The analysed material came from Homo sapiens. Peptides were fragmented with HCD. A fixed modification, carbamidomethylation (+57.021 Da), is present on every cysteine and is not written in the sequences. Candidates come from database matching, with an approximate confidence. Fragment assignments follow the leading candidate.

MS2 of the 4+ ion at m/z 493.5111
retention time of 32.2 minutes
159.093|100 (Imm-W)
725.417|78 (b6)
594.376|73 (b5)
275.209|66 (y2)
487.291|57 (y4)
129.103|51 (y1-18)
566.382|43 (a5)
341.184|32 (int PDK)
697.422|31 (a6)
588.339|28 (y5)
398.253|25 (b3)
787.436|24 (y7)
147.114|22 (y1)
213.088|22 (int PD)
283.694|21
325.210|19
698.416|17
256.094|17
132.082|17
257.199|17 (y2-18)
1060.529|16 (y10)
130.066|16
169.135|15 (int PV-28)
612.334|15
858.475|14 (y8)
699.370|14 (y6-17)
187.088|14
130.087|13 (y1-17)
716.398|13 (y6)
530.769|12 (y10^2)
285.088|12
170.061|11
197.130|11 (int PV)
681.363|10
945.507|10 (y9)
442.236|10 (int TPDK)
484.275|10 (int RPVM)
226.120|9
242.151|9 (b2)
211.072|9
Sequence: LQRPVMWN[Deamidated]SAAQTPDKK, near certain
Explained intensity: 81% | Bond coverage: 13 of 16 | Protein: Raftlin-2 (RFTN2, Q52LD8) | Residues: 397-413 | Protein's organism: Homo sapiens | Measured neutral mass: 1970.015 Da